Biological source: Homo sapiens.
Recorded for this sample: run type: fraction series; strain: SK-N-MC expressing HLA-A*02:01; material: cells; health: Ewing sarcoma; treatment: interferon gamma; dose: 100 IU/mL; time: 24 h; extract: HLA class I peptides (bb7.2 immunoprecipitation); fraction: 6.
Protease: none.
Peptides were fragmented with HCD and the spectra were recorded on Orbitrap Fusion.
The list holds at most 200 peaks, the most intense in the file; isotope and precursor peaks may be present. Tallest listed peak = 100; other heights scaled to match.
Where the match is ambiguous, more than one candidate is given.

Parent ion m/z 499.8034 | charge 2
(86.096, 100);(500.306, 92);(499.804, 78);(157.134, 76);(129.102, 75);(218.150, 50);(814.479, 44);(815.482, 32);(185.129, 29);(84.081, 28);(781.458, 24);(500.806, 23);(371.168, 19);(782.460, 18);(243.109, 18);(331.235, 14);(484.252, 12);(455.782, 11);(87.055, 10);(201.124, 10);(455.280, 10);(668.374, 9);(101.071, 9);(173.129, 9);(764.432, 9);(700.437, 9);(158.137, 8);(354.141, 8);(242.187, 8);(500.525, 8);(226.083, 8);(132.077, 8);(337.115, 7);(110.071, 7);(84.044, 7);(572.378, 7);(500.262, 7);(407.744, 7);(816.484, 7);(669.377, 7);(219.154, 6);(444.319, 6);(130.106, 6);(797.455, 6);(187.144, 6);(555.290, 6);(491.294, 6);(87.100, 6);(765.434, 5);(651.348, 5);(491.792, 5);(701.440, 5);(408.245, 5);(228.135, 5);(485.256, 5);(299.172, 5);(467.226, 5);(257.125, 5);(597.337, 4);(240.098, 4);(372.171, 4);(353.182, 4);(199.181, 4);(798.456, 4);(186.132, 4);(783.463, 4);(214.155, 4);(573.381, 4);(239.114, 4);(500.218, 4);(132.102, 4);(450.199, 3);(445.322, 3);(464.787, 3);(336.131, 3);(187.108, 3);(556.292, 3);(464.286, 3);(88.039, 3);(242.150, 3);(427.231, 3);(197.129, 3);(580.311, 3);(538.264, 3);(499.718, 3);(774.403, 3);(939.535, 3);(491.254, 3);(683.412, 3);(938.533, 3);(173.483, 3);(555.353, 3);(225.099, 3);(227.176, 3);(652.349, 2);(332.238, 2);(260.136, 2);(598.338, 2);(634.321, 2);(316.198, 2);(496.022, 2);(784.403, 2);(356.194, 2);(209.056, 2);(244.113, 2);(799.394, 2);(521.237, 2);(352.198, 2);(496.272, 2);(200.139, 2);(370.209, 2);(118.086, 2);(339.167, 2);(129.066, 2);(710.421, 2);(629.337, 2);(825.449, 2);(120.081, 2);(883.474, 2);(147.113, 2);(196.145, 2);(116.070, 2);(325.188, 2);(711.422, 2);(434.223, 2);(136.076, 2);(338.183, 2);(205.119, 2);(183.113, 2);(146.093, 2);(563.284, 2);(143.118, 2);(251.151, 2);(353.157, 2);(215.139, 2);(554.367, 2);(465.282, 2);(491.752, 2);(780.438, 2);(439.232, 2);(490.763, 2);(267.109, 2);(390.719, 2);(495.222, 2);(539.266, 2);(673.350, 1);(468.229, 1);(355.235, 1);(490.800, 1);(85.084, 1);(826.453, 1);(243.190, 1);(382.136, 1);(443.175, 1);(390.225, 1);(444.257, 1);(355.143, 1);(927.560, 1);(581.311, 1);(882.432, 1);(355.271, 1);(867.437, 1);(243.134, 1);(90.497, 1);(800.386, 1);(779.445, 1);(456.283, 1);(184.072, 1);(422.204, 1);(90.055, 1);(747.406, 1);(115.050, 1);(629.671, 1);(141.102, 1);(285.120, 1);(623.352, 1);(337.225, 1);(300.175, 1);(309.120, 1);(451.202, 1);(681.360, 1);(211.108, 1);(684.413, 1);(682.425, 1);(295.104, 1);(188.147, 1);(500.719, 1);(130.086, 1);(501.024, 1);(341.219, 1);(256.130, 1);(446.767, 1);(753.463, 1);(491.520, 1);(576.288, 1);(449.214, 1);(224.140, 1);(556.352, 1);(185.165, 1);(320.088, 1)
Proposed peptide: ALNQQILKA (secure, 99%)
Elemental formula: C44H79N13O13
Calculated mass: 997.5920 Da
Precursor mass error: +0.2 ppm
Bond coverage: 8 of 8
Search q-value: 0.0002
Source protein: Rhophilin-2 (RHPN2, Q8IUC4)
Residues: 42-50
Species: Homo sapiens
Assignments:
ion	m/z
y1	90.055
y2	218.150
y3	331.235
y4	444.319
y5	572.378
y6	700.437
y7	814.479
y7(2+)	407.744
y8	927.560
y8(2+)	464.286
b2	185.129
b3	299.172
b4	427.231
b5	555.290
b6	668.374
b7	781.458
b8(2+)	455.280
y2-H2O	200.139
y2-NH3	201.124
y5-NH3	555.353
y6-NH3	683.412
y7-NH3	797.455
b5-NH3	538.264
b6-NH3	651.348
b7-NH3	764.432
b8-NH3(2+)	446.767
a2	157.134
a7	753.463
precursor-H2O(2+)	490.800
precursor-NH3(2+)	491.294
precursor(2+)	499.804
IL-CO internal	199.181
QI-CO internal	214.155
IL internal	227.176
LN internal	228.135
QI internal	242.150
LK internal	242.187
NQ internal	243.109
QQ internal	257.125
QIL internal	355.235
ILK internal	355.271
LNQ internal	356.194
QQI internal	370.209
NQQ internal	371.168
LNQQ internal	484.252
immonium Q-NH3	84.044
immonium K-NH3	84.081
immonium L/I	86.096
immonium N	87.055
immonium Q	101.071
immonium K-NH3 M+1	85.084
immonium L/I M+1	87.100
a2 M+1	158.137
b2 M+1	186.132
y2 M+1	219.154
LK internal M+1	243.190
NQ internal M+1	244.113
b3 M+1	300.175
y3 M+1	332.238
NQQ internal M+1	372.171
y7(2+) M+1	408.245
y4 M+1	445.322
y8(2+) M+1	464.787
LNQQ internal M+1	485.256
precursor-NH3(2+) M+1	491.792
precursor(2+) M+1	500.306
precursor(2+) M+2	500.806
b5-NH3 M+1	539.266
b5 M+1	556.292
y5-NH3 M+1	556.352
y5 M+1	573.381
b6-NH3 M+1	652.349
b6 M+1	669.377
y6-NH3 M+1	684.413
y6 M+1	701.440
b7-NH3 M+1	765.434
b7 M+1	782.460
b7 M+2	783.463
y7-NH3 M+1	798.456
y7 M+1	815.482
y7 M+2	816.484
Likely also present: SLHTELNSV (2+, m/z 500.26): y1 118.086, y2 205.119, b3 338.183, b4 439.232, b6 681.360, y7 799.394, b8 882.432